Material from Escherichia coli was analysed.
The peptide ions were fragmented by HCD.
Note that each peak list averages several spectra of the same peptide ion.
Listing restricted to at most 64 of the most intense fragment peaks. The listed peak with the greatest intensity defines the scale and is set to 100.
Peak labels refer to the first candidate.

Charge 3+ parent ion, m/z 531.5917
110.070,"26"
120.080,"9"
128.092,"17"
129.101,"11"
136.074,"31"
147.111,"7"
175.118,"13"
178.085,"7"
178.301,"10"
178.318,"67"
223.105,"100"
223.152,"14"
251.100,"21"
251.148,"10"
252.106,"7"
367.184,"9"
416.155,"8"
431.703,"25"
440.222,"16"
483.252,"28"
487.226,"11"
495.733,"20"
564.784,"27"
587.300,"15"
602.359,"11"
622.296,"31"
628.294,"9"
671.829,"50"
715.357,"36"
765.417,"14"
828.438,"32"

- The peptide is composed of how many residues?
  Residue count: 12.

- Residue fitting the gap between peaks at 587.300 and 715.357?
  The two peaks differ by 128.057; this matches glutamine (Q), residue mass 128.059.

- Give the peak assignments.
  175.12 -> y1, 587.30 -> y4, 715.36 -> y5, 828.44 -> y6, 483.25 -> y7(2+), 564.78 -> y8(2+), 622.30 -> y9(2+), 671.83 -> y10(2+), 251.10 -> b2, 223.11 -> a2, 223.15 -> internal HI-28, 251.15 -> internal HI, 416.16 -> internal DYH, 110.07 -> imm. H, 120.08 -> imm. F, 136.07 -> imm. Y, 252.11 -> b2 M+1

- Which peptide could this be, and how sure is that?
  SYVDYHIQFHQR (confidence 99%)

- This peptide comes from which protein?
  Xaa-Pro dipeptidase (pepQ, P21165), residues 293 to 304.

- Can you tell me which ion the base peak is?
  At m/z 223.105 the ion is a2, which denotes the first 2 residues (SY), charge 1+, minus CO.

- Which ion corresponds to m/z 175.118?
  m/z 175.118: y1, the last residue (R), charge 1+.

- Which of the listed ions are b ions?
  b2.